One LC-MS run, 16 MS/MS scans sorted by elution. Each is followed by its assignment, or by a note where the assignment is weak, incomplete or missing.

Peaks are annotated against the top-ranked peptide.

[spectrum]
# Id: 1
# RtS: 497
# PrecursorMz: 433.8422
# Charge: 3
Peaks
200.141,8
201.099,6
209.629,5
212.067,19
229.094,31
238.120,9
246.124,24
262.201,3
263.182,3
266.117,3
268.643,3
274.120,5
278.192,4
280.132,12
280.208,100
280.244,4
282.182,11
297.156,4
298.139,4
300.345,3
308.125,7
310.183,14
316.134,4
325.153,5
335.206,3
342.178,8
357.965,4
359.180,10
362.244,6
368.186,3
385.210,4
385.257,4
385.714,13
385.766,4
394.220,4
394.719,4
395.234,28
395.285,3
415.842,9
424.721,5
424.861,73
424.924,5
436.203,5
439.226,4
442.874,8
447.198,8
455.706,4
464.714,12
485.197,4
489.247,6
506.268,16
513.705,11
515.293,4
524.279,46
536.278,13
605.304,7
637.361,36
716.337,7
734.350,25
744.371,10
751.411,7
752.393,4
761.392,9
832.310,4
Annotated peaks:
310.18  y2
439.23  y3
536.28  y4
268.64  y4++
485.20  y7++
513.71  y8++
274.12  b2
605.30  y5-H3PO4
734.35  y6-H3PO4
436.20  y7-H3PO4++
464.71  y8-H3PO4++
246.12  a2
Plausible peptides:
1. SWGHES[Phospho]PEER[Label:13C(6)] - very high
Source protein: G patch domain-containing protein 8 (GPATCH8, Q9UKJ3)

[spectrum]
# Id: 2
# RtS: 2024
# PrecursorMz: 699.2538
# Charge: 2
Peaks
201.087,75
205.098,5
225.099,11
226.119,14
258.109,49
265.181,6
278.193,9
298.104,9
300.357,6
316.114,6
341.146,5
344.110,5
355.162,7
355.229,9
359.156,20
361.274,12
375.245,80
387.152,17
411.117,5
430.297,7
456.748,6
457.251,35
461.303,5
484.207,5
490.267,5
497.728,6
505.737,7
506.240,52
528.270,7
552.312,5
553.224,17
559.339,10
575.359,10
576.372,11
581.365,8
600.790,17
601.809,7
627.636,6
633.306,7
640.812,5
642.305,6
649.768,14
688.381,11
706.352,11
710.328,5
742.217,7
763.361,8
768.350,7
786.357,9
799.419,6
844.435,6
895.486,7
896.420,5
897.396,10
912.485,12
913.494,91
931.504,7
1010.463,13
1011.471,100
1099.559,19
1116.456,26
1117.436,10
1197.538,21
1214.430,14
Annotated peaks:
278.19  y2
375.25  y3
490.27  y4
706.35  y6
1117.44  y9
Plausible peptides:
1. IS[Phospho]DS[Phospho]ESEDPPR[Label:13C(6)] - low
2. IS[Phospho]DSES[Phospho]EDPPR[Label:13C(6)] - very low
3. ISDS[Phospho]ES[Phospho]EDPPR[Label:13C(6)] - very low

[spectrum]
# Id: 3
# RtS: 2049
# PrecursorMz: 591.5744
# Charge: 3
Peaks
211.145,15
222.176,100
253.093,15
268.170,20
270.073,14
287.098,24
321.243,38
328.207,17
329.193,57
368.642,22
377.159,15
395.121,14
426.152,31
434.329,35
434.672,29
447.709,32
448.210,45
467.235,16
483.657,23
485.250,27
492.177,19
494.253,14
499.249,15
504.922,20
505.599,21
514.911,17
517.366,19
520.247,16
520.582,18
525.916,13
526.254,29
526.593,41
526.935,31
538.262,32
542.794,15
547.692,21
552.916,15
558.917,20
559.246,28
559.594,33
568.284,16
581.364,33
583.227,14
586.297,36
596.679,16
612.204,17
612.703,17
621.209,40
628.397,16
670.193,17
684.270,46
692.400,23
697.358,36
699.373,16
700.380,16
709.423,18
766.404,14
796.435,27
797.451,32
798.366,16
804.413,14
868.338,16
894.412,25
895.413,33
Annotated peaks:
222.18  y2
321.24  y3
434.33  y4
581.36  y5
709.42  y6
596.68  b9++
670.19  b10++
517.37  y5-CH4SO
692.40  y6-NH3
426.15  b7-H3PO4++
483.66  b8-H3PO4++
547.69  b9-H3PO4++
621.21  b10-H3PO4++
558.92  prec-H3PO4+++
Plausible peptides:
1. K[Label:2H(4)]DHS[Phospho]DS[Phospho]DDQM[Oxidation]LVAK[Label:2H(4)] - high
Source protein: G patch domain-containing protein 2 (GPATCH2, Q9NW75)

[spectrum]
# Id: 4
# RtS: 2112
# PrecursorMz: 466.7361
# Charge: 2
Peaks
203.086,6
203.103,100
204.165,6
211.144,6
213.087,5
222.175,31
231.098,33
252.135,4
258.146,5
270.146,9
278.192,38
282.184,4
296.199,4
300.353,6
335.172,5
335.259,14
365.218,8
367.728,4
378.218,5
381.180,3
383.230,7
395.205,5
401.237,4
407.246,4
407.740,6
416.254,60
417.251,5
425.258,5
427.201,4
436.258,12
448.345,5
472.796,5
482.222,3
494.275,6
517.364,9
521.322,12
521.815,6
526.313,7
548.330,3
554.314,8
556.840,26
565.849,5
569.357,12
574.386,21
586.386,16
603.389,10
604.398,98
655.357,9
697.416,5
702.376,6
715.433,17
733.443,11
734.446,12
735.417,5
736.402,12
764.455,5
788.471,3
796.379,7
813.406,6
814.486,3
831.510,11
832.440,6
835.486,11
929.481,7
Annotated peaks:
222.18  y2
335.26  y3
448.35  y4
702.38  y6
231.10  b2
204.17  y2-H2O
517.36  y5-H3PO4
604.40  y6-H3PO4
733.44  y7-H3PO4
813.41  y7-H2O
213.09  b2-H2O
203.10  a2
Plausible peptides:
1. TESS[Phospho]LLAK[Label:2H(4)] - moderate
2. TES[Phospho]SLLAK[Label:2H(4)] - very low
Source protein: Dual specificity protein kinase TTK (TTK, P33981)

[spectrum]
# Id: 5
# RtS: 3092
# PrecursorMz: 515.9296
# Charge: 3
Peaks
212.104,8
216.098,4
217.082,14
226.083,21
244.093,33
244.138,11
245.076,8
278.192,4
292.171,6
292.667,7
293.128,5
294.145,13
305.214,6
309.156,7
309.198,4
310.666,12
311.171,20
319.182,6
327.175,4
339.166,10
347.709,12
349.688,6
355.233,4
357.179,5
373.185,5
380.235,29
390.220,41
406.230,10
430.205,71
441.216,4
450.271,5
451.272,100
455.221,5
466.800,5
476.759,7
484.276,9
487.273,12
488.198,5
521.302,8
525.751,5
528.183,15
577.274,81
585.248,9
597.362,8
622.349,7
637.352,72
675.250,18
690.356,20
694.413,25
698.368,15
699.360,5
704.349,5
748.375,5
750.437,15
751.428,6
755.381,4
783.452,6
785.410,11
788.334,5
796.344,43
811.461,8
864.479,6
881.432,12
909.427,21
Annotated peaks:
309.20  y2
380.24  y3
451.27  y4
637.35  y5
319.18  y5++
750.44  y6
864.48  y7
488.20  b4
585.25  b5
293.13  b5++
796.34  b7
909.43  b8
455.22  b8++
292.17  y2-NH3
310.67  y5-NH3++
390.22  b4-H3PO4
487.27  b5-H3PO4
244.14  b5-H3PO4++
292.67  b6-H3PO4++
698.37  b7-H3PO4
349.69  b7-H3PO4++
406.23  b8-H3PO4++
881.43  a8
212.10  internal PN
309.16  internal PPN
Plausible peptides:
1. SR[Label:13C(6)]S[Phospho]APPNLWAAQR[Label:13C(6)] - moderate
2. S[Phospho]R[Label:13C(6)]SAPPNLWAAQR[Label:13C(6)] - very low
Source protein: Bcl2-associated agonist of cell death (BAD, Q92934)

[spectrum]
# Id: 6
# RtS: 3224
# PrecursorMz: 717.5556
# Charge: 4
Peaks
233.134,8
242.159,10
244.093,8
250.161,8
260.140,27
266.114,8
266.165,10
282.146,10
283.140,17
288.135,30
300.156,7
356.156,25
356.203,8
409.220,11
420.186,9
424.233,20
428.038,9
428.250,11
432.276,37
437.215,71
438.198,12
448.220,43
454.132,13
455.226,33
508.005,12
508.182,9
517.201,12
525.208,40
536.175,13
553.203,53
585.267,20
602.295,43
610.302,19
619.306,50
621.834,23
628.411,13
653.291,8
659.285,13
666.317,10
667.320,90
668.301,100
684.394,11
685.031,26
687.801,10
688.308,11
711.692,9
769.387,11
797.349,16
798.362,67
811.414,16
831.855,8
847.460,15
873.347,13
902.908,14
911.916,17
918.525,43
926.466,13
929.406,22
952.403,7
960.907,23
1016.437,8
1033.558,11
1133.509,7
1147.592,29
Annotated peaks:
266.17  y2
424.23  y4
610.30  y6
667.32  y7
798.36  y8
929.41  y9
1016.44  y10
873.35  y27+++
250.16  b2
684.39  b6
847.46  b7
653.29  b11++
797.35  b15++
233.13  b2-NH3
687.80  b12-H2O++
831.86  b16-H2O++
960.91  b20-H2O++
244.09  internal GGE
688.31  b12-H2O++ M+1
Plausible peptides:
1. SR[Label:13C(6)]PLSHYS[Phospho]SFGSSGGSGGGSMMGGESADK[Label:2H(4)] - low
2. SR[Label:13C(6)]PLSHYSS[Phospho]FGSSGGSGGGSMMGGESADK[Label:2H(4)] - very low
3. SR[Label:13C(6)]PLSHYSSFGSS[Phospho]GGSGGGSMMGGESADK[Label:2H(4)] - very low
4. SR[Label:13C(6)]PLSHYSSFGS[Phospho]SGGSGGGSMMGGESADK[Label:2H(4)] - very low
Source protein: CXXC-type zinc finger protein 5 (CXXC5, Q7LFL8)

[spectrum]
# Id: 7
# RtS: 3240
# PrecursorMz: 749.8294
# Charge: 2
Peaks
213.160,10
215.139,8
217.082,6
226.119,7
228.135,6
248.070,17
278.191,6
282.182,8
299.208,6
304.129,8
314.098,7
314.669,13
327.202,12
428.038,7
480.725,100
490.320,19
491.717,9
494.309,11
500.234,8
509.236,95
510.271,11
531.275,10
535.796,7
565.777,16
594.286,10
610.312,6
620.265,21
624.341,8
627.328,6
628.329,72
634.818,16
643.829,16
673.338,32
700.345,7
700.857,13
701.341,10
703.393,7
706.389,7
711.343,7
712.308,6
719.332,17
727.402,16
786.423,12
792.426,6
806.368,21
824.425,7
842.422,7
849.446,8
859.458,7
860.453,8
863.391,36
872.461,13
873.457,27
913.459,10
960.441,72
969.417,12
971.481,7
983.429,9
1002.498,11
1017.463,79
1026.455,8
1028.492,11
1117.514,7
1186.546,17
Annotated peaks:
510.27  y4
673.34  y5
786.42  y6
873.46  y7
1002.50  y8
215.14  b2
1186.55  y10-H3PO4
Plausible peptides:
1. TLS[Phospho]DESIYNSQR[Label:13C(6)] - high
Source protein: Signal-induced proliferation-associated 1-like protein 1 (SIPA1L1, O43166)

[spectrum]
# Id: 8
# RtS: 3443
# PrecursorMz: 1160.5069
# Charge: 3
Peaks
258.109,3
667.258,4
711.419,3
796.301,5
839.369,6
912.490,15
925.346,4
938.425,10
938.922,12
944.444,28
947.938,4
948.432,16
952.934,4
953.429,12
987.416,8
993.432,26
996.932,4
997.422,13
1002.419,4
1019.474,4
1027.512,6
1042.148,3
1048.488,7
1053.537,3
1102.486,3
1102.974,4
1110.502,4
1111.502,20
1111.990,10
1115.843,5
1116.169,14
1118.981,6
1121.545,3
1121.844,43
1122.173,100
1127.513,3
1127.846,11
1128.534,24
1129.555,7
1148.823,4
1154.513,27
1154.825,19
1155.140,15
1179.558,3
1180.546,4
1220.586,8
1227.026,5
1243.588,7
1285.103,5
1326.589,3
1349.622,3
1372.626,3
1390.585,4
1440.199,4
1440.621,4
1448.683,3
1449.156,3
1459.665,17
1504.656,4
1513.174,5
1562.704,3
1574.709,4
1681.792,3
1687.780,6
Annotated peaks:
711.42  y6
912.49  y8
1027.51  y9
1243.59  y11
1372.63  y12
1459.67  y13
1574.71  y14
1687.78  y15
1048.49  y18++
1154.51  y20++
1220.59  y21++
1285.10  y22++
1349.62  y23++
258.11  b2
839.37  b13++
953.43  b15++
1118.98  b18++
1513.17  y26-H3PO4++
1562.70  y27-H3PO4++
1448.68  b12-H3PO4
1002.42  b16-NH3++
1127.85  prec-H3PO4+++
1154.83  prec-NH3+++
Plausible peptides:
1. QEVES[Phospho]EEEK[Label:2H(4)]PDR[Label:13C(6)]MDIDSEDTDSNTSLQTR[Label:13C(6)] - very high
Source protein: Cysteine-rich protein 2-binding protein (KAT14, Q9H8E8)

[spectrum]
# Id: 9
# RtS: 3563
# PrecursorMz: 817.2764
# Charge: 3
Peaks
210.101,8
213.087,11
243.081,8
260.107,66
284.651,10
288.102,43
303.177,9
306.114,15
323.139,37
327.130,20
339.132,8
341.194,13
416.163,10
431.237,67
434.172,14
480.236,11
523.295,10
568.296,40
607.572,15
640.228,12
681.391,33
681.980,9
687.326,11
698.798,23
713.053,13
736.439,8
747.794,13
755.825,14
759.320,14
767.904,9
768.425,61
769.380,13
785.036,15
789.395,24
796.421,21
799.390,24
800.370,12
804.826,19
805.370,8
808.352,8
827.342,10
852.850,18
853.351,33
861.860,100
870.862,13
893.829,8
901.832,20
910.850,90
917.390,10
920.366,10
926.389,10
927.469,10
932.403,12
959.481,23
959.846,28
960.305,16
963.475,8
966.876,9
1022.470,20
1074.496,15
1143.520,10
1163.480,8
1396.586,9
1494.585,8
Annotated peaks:
303.18  y2
431.24  y4
568.30  y5
284.65  y5++
681.39  y6
341.19  y6++
796.42  y7
959.48  y8
480.24  y8++
1074.50  y9
960.31  y15++
306.11  b3
434.17  b4
1143.52  y10-H3PO4
959.85  y16-H3PO4++
288.10  b3-H2O
416.16  b4-H2O
327.13  internal PDN
Plausible peptides:
1. SSMQPDNS[Phospho]S[Phospho]DS[Phospho]DYDLHGAQR - high
Source protein: T-cell surface glycoprotein CD5 (CD5, P06127)

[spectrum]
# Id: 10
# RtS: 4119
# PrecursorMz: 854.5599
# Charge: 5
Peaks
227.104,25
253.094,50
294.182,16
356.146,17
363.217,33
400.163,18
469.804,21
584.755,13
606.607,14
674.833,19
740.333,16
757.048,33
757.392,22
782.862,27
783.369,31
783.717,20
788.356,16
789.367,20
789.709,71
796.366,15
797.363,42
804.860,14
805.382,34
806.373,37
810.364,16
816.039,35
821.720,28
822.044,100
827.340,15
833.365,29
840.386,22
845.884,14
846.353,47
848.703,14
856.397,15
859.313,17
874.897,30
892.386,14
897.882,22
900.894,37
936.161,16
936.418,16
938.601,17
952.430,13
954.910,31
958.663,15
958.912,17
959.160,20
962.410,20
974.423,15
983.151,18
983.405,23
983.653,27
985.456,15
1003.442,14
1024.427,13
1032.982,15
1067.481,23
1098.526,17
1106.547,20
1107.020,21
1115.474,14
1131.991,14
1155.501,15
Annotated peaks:
363.22  y3
674.83  y12++
782.86  y14++
840.39  y15++
1024.43  y26+++
227.10  b2
952.43  b8
974.42  b16++
1067.48  b18++
1131.99  b19++
874.90  y16-H3PO4++
954.91  y17-H3PO4++
805.38  b7-H2O
806.37  b7-NH3
356.15  internal PEE
783.37  y14++ M+1
Plausible peptides:
1. EPIPEEQEMDFR[Label:13C(6)]PVDEGEEC[Carbamidomethyl]S[Phospho]DSEGSHNEEAK[Label:2H(4)]EPDK[Label:2H(4)] - moderate
2. EPIPEEQEMDFR[Label:13C(6)]PVDEGEEC[Carbamidomethyl]SDS[Phospho]EGSHNEEAK[Label:2H(4)]EPDK[Label:2H(4)] - very low

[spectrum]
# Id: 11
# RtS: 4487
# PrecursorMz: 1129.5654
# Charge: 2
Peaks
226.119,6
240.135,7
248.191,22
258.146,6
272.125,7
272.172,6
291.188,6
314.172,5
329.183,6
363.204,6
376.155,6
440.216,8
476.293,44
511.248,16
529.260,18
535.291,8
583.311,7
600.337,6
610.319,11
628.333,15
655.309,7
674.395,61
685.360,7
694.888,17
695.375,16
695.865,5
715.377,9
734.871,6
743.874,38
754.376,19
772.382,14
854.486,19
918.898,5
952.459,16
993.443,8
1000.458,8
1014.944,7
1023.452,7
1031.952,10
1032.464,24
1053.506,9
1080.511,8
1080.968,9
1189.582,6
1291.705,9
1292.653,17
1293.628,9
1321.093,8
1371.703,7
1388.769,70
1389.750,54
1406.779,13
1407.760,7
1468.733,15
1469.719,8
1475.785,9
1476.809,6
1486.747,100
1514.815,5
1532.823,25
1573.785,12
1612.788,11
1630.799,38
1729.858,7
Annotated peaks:
476.29  y4
674.40  y6
952.46  y8
1053.51  y9
1292.65  y12
1486.75  y14
743.87  y14++
1573.79  y15
1630.80  y16
1729.86  y17
258.15  b3
329.18  b4
529.26  b6
628.33  b7
685.36  b8
772.38  b9
854.49  y8-H3PO4
1291.71  y13-H3PO4
1371.70  y13-H2O
1388.77  y14-H3PO4
1468.73  y14-H2O
1469.72  y14-NH3
694.89  y14-H3PO4++
734.87  y14-H2O++
1475.79  y15-H3PO4
1532.82  y16-H3PO4
1612.79  y16-H2O
240.14  b3-H2O
440.22  b5-H2O
511.25  b6-H2O
610.32  b7-H2O
754.38  b9-H2O
600.34  a7
272.13  internal AEA
314.17  internal LAE
363.20  internal PPPA
535.29  internal PPPAAT
Plausible peptides:
1. GSLAEAVGSPPPAATPT[Phospho]PTPPTR[Label:13C(6)] - high
Source protein: Epsin-1 (EPN1, Q9Y6I3)

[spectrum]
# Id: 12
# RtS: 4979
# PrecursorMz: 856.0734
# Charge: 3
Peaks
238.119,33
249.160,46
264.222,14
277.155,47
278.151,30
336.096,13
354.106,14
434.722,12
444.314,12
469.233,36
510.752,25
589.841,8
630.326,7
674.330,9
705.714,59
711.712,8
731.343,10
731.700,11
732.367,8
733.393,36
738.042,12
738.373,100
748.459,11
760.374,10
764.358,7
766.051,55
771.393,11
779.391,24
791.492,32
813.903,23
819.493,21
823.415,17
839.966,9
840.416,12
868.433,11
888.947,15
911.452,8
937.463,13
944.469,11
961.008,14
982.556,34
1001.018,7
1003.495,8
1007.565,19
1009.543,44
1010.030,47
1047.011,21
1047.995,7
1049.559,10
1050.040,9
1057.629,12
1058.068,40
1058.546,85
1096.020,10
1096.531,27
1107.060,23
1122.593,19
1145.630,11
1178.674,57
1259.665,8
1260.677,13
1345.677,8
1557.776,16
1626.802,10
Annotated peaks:
264.22  y2
748.46  y6
819.49  y7
982.56  y8
1178.67  y10
589.84  y10++
1345.68  y11
1557.78  y13
779.39  y13++
888.95  y15++
1058.55  y18++
1107.06  y19++
738.37  y19+++
354.11  b3
839.97  y15-H3PO4++
944.47  y16-NH3++
961.01  y17-H3PO4++
1001.02  y17-H2O++
1009.54  y18-H3PO4++
1050.04  y18-NH3++
1058.07  y19-H3PO4++
336.10  b3-H2O
823.42  prec-H3PO4+++
Plausible peptides:
1. ATT[Phospho]PPNQGR[Label:13C(6)]PDS[Phospho]PVYANLQELK[Label:2H(4)] - moderate
2. AT[Phospho]TPPNQGR[Label:13C(6)]PDS[Phospho]PVYANLQELK[Label:2H(4)] - very low
Source protein: Rho GTPase-activating protein 12 (ARHGAP12, Q8IWW6)

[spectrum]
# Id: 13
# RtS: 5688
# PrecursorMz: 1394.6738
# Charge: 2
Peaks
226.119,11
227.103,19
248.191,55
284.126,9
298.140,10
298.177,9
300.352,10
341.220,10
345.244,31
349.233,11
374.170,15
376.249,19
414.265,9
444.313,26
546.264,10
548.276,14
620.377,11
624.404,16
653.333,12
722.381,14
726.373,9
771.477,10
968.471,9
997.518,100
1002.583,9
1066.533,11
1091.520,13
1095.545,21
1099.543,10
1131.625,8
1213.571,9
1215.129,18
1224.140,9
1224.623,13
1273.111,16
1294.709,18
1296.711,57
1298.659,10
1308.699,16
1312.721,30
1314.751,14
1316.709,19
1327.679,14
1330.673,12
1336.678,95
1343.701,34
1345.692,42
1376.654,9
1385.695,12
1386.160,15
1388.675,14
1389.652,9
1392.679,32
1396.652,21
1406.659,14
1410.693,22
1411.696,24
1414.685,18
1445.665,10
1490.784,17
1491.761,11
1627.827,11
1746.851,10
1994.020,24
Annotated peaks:
248.19  y2
444.31  y4
1002.58  y9
1131.63  y10
1343.70  y12
1490.78  y13
1627.83  y14
1994.02  y18
997.52  y18++
1273.11  y23++
1445.67  b14
1224.14  y23-H3PO4++
226.12  b3-H2O
1345.69  prec-H3PO4++
1386.16  prec-NH3++
298.18  internal PLS
Plausible peptides:
1. GSVPLSSS[Phospho]PPATHFPDETEITNPVPK[Label:2H(4)] - low
2. GSVPLS[Phospho]SSPPATHFPDETEITNPVPK[Label:2H(4)] - very low
3. GSVPLSS[Phospho]SPPATHFPDETEITNPVPK[Label:2H(4)] - very low
Source protein: DNA topoisomerase 2-alpha (TOP2A, P11388)

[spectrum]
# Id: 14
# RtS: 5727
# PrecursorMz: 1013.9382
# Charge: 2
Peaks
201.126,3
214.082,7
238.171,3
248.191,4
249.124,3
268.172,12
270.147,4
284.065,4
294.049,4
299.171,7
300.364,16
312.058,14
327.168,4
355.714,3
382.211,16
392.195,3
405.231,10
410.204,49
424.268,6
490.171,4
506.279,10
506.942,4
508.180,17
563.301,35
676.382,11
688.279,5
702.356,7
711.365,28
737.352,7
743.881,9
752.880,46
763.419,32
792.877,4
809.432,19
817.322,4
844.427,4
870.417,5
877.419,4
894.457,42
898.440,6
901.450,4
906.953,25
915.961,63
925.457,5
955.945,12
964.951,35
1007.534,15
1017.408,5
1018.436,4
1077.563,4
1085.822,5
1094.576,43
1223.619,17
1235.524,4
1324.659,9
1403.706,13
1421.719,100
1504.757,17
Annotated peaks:
268.17  y2
405.23  y3
506.28  y4
563.30  y5
676.38  y6
763.42  y7
894.46  y8
1007.53  y9
1094.58  y10
1223.62  y11
1324.66  y12
1421.72  y13
711.37  y13++
312.06  b3
1403.71  y13-H2O
702.36  y13-H2O++
1504.76  y14-H3PO4
752.88  y14-H3PO4++
809.43  y15-H3PO4++
214.08  b3-H3PO4
294.05  b3-H2O
327.17  b4-H3PO4
508.18  b5-H3PO4
284.07  a3
964.95  prec-H3PO4++
201.13  internal SI
Plausible peptides:
1. SGS[Phospho]LT[Phospho]PTESIMSLGTHSR[Label:13C(6)] - low
2. S[Phospho]GSLT[Phospho]PTESIMSLGTHSR[Label:13C(6)] - low
Source protein: Trafficking kinesin-binding protein 1 (TRAK1, Q9UPV9)

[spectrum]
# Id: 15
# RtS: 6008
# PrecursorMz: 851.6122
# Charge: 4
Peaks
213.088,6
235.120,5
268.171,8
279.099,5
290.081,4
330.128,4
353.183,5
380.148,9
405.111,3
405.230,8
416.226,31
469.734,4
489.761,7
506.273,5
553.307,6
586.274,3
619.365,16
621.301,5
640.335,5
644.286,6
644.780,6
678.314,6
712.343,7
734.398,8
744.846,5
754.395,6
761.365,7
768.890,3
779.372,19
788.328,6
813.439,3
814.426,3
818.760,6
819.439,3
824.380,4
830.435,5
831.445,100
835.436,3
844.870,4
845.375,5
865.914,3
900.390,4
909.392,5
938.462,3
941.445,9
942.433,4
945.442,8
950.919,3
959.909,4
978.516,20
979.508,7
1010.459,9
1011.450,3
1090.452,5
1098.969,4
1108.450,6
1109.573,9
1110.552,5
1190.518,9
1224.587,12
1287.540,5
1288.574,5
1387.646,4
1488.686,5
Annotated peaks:
268.17  y2
405.23  y3
619.37  y5
734.40  y6
831.45  y7
416.23  y7++
978.52  y8
489.76  y8++
1224.59  y10
1387.65  y11
1488.69  y12
744.85  y12++
865.91  y14++
1010.46  y16++
909.39  y22+++
621.30  b6
678.31  b7
779.37  b8
813.44  y7-H2O
814.43  y7-NH3
761.37  b8-H2O
945.44  b10-H3PO4
586.27  b12-H3PO4++
788.33  b15-H3PO4++
844.87  b16-H3PO4++
959.91  b18-H3PO4++
1098.97  b20-H3PO4++
213.09  internal DP
235.12  internal PH
279.10  internal YD
290.08  internal C[Carbamidomethyl]E
380.15  internal TYD
405.11  internal EDC[Carbamidomethyl]
506.27  internal PHLGT
845.38  b16-H3PO4++ M+1
Plausible peptides:
1. ASDPHLGTPS[Phospho]PEDC[Carbamidomethyl]ELETYDMFPDTIHSR[Label:13C(6)] - very high
Source protein: Mitogen-activated protein kinase kinase kinase kinase 2 (MAP4K2, Q12851)

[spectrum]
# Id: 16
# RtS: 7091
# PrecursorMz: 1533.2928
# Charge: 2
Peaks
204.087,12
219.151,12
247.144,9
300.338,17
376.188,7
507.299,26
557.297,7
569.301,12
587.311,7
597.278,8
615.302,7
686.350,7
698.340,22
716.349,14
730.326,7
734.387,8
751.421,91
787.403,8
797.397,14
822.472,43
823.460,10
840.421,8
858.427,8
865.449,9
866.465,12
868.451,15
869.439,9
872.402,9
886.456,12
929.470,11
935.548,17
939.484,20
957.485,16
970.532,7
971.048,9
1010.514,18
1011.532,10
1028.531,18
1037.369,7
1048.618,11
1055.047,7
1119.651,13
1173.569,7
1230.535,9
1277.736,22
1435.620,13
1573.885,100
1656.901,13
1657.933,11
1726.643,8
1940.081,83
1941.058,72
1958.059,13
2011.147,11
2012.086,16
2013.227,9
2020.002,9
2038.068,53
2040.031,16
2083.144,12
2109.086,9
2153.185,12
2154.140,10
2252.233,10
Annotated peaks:
507.30  y4
751.42  y6
822.47  y7
935.55  y8
1048.62  y9
1119.65  y10
1277.74  y12
1573.89  y15
2038.07  y19
2109.09  y20
1055.05  y20++
587.31  b6
716.35  b7
886.46  b9
957.49  b10
1028.53  b11
734.39  y6-NH3
1656.90  y16-H3PO4
869.44  y16-NH3++
1940.08  y19-H3PO4
970.53  y19-H3PO4++
2153.19  y22-H3PO4
2252.23  y23-H3PO4
569.30  b6-H2O
698.34  b7-H2O
797.40  b8-H2O
868.45  b9-H2O
939.48  b10-H2O
1010.51  b11-H2O
Plausible peptides:
1. TVESGLEVAAAPSVT[Phospho]PQAGTALLAPFPTQR[Label:13C(6)] - high
2. TVESGLEVAAAPS[Phospho]VTPQAGTALLAPFPTQR[Label:13C(6)] - very low
Source protein: Host cell factor 1 (HCFC1, P51610)

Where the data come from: The sample was taken from Homo sapiens. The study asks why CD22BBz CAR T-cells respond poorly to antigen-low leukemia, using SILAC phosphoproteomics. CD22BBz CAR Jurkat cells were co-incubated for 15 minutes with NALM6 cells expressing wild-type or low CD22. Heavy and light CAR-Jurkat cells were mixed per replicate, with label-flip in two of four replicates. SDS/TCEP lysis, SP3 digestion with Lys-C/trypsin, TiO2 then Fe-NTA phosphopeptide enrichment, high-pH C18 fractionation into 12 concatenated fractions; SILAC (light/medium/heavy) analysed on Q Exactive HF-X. Proteins were cut into peptides with trypsin. Run on Q Exactive HF-X, fragmented with HCD.